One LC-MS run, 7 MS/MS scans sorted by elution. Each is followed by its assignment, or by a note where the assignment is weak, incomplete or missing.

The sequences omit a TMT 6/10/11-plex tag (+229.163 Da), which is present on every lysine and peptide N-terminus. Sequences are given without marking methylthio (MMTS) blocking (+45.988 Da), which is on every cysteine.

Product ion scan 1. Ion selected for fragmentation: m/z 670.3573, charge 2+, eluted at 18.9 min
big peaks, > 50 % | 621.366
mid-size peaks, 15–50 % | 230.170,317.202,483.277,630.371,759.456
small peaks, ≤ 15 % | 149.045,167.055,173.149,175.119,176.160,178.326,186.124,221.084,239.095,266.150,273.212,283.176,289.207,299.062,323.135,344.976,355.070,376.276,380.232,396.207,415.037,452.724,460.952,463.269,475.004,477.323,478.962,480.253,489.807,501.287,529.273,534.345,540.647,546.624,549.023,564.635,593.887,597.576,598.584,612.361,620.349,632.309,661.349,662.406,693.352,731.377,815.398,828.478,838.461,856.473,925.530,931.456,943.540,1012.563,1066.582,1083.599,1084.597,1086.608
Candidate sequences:
  SPS[Phospho]PQGTK 0.99
Molecular formula: C49[13C]8H97N12[15N]2O20P
Matched intensity: 54%
Species: Mus musculus
Peak annotations:
621.37 p-H3PO4++
759.46 y5+
483.28 b3-H3PO4+
317.20 b1+
230.17 cleaved tag
925.53 y7-H3PO4+
534.35 y3+
376.28 y1+
661.35 p-H2O++
289.21 a1+
828.48 y6-H3PO4+
477.32 y2+
662.41 y4+
463.27 y7-H3PO4++
380.23 y5++

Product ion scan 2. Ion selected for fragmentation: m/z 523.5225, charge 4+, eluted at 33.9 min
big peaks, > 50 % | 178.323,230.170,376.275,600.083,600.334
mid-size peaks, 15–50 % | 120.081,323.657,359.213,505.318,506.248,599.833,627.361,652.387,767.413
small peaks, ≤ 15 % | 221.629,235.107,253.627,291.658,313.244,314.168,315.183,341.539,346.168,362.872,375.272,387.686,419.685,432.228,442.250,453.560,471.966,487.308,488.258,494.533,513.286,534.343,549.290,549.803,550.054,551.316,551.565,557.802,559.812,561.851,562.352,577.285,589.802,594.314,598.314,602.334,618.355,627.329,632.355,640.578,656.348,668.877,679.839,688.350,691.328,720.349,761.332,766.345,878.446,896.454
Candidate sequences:
  EM[Oxidation]ANM[Oxidation]KEDFEK 0.99
Molecular formula: C81[13C]12H150N17[15N]3O29S2
Matched intensity: 43%
Species: Mus musculus
Peak annotations:
230.17 cleaved tag
376.28 y1+
505.32 y2+
652.39 y3+
506.25 b2+
359.21 b1+
767.41 y4+
120.08 Imm-F
627.36 y6++
487.31 y2-H2O+
577.29 b3+
691.33 b4+
896.45 y5+
549.29 a3+
602.33 internal KED
878.45 y5-H2O+
720.35 b8++
618.36 y6-H2O++
442.25 b2-CH4SO+
589.80 b6-NH3++
627.33 b4-CH4SO+
598.31 b6++
513.29 b3-CH4SO+

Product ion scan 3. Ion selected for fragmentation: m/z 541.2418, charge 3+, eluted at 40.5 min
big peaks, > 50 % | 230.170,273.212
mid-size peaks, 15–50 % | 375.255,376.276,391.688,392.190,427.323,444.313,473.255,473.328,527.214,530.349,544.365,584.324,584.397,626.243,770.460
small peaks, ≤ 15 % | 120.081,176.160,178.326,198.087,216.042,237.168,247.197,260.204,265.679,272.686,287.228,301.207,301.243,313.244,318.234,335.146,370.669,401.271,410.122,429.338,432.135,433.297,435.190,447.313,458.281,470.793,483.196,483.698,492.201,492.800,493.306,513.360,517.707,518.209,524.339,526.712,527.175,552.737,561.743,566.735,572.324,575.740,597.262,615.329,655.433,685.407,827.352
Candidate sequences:
  NEPMGS[Phospho]S[Phospho]GPK 0.98
Molecular formula: C56[13C]8H108N14[15N]2O26P2S
Matched intensity: 26%
Species: Mus musculus
Peak annotations:
230.17 cleaved tag
376.28 y1+
473.33 y2+
473.26 b2+
530.35 y3+
526.71 y7++
265.68 y3++
237.17 y2++
517.71 y7-H2O++

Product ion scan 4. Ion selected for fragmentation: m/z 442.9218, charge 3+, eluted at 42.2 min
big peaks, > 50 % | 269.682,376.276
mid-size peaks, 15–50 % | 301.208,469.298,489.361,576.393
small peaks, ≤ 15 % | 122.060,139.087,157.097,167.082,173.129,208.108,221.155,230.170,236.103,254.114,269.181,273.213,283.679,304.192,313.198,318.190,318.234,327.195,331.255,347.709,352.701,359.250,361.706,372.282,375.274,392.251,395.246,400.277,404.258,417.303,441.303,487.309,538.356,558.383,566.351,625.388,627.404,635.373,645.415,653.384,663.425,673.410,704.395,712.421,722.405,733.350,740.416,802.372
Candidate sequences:
  AVS[Phospho]PSSLK 0.99
Molecular formula: C50[13C]8H102N11[15N]2O19P
Matched intensity: 49%
Species: Mus musculus
Peak annotations:
376.28 y1+
469.30 b3-H3PO4+
576.39 y3+
489.36 y2+
301.21 b1+
230.17 cleaved tag
400.28 b2+
663.43 y4+
653.38 b5-H3PO4+
372.28 a2+
273.21 a1+
740.42 b6-H3PO4+
566.35 b4-H3PO4+
558.38 y3-H2O+
645.42 y4-H2O+
733.35 b5-H2O+
359.25 y1-NH3+

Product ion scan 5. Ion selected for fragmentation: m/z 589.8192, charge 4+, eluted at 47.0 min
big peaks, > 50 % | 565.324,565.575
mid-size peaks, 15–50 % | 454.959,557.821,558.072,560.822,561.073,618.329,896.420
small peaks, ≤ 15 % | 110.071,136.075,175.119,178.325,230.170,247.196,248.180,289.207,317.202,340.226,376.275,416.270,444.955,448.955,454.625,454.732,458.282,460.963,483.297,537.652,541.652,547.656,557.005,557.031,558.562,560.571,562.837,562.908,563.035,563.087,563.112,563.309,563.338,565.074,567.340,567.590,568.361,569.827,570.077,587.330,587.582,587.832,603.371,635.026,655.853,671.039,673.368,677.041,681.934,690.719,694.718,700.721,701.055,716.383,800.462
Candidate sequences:
  SVSDYDGKLSS[Phospho]FKR 0.50
  SVSDYDGKLS[Phospho]SFKR 0.45
The peaks do not settle the modification site.
Species: Mus musculus
Peak annotations for the leading candidate:
565.32 p-H3PO4++++
565.58 p-H3PO4++++ isotope
618.33 b4+
896.42 b6+
230.17 cleaved tag
175.12 y1+
136.08 Imm-Y
655.85 b8++
340.23 y3++
416.27 b2+
317.20 b1+
681.93 y8-H3PO4++
289.21 a1+

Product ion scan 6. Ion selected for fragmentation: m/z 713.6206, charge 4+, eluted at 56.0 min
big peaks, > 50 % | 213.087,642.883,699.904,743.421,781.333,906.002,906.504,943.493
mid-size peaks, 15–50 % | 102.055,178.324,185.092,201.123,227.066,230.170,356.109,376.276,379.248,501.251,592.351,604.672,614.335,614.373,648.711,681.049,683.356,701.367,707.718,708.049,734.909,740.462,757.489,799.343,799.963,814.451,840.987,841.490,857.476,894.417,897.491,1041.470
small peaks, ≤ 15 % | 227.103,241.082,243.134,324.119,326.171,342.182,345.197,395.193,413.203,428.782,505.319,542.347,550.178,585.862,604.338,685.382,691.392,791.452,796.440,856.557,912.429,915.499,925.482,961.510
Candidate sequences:
  DSS[Phospho]ISLEPDLSNGGSNIVPQRK 0.50
  DS[Phospho]SISLEPDLSNGGSNIVPQRK 0.45
The peaks do not settle the modification site.
Species: Mus musculus
Peak annotations for the leading candidate:
743.42 y12++
906.50 y15++ isotope
906.00 y15++
781.33 b5-H2O+
642.88 y10++
699.90 y11++
213.09 internal PD
943.49 b7-H3PO4+
1041.47 b7+
614.34 b4-H3PO4+
799.96 y13++
757.49 y4+
376.28 y1+
230.17 cleaved tag
379.25 y4++
857.48 y14++
614.37 y9++
701.37 b5-H3PO4+
501.25 b3-H3PO4+
897.49 y15-NH3++
604.67 y15+++ isotope
894.42 b6-H2O+
740.46 y4-NH3+
734.91 y12-NH3++
201.12 internal IS
814.45 b6-H3PO4+
185.09 internal PD-CO
799.34 b5+
102.06 Imm-E
326.17 internal PDL
604.34 y15+++
791.45 y13-NH3++
227.10 internal EP
428.78 y5++
912.43 b6+
961.51 y16-H2O++
345.20 b1+
856.56 y5+
413.20 internal PDLS
585.86 y8++
243.13 internal LE
691.39 y11-NH3++
542.35 y7++

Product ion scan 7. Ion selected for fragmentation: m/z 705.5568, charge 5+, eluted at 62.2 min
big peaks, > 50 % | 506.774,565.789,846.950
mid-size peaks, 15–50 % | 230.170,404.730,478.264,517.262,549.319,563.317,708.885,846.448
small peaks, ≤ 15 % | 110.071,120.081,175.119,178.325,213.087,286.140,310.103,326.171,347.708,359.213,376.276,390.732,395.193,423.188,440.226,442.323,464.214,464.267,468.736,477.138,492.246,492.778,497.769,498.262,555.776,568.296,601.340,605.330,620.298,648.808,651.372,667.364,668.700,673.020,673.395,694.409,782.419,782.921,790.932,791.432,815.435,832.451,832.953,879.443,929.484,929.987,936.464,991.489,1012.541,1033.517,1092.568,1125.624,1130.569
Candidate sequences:
  EIEVDEKDFQPS[Phospho]PDLIPPGPDVQHQR 0.99
Molecular formula: C147[13C]8H242N37[15N]2O52P
Matched intensity: 49%
Species: Mus musculus
Peak annotations:
565.79 y10++
846.95 b10++ isotope
846.45 b10++
708.89 b8++
517.26 y9++
230.17 cleaved tag
782.92 b9++ isotope
1033.52 y9+
1130.57 y10+
936.46 y8+
782.42 b9++
601.34 b3+
667.36 y5+
110.07 Imm-H
815.44 b5+
120.08 Imm-F
929.99 b12-H3PO4++ isotope
468.74 y8++
326.17 internal PDL
464.21 internal PPGPD
568.30 y4+
879.44 y7+
175.12 y1+
359.21 b1+
440.23 y7++
929.48 b12-H3PO4++
651.37 b7++
477.14 internal PS[Phospho]PD

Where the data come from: Organism: Mus musculus. Sample details: strain: C57BL/6J; material: quadriceps muscle; extract: TiO2 phosphopeptide enrichment (acetyl-lysine flow-through); sex: male; mixed groups: young, aged, aged + Corylin, pooled reference. enzyme=trypsin. Analysis was carried out on Orbitrap Fusion Lumos.